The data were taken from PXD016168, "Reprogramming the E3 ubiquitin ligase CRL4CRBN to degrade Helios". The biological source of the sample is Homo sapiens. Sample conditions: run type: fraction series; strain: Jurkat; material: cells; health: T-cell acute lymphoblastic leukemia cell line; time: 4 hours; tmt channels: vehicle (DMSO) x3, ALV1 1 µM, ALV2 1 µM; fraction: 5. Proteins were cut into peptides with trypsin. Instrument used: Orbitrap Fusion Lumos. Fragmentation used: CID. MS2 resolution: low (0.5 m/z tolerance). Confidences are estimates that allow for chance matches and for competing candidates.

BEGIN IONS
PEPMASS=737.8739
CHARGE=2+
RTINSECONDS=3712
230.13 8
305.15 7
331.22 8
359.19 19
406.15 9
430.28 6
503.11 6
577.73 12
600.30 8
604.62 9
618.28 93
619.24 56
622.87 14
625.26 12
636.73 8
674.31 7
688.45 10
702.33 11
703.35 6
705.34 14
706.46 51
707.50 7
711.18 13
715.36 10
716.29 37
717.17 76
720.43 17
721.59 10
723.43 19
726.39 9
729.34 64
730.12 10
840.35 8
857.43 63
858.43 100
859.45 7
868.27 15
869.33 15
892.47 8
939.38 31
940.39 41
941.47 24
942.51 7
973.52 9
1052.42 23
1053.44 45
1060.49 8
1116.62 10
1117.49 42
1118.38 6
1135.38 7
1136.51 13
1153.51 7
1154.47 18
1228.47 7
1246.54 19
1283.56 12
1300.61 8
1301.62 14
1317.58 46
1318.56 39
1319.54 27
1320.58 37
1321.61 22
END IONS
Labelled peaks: y7+ (857.43), y10+ (1116.62), b1+ (359.19), b3+ (503.11), b4+ (618.28), b5+ (705.34), b6+ (868.27), b7+ (939.38), b8+ (1052.42), b9+ (1153.51), b10+ (1300.61), y2-NH3+ (305.15), y3-NH3+ (406.15), b4-H2O+ (600.30), b9-H2O+ (1135.38), a1+ (331.22)
Call: [TMT6plex]-EGSDSYAITFR
Certainty: 99%
Modified residues: a TMT 6/10/11-plex tag on the N-terminus; Theoretical neutral mass: 1473.7303 Da; Cleavages seen: 9 of 10; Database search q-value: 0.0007; Source protein: 1-phosphatidylinositol 4,5-bisphosphate phosphodiesterase gamma-2 (PLCG2, P16885); Protein positions: 675-685; Observed mass: 1473.733 Da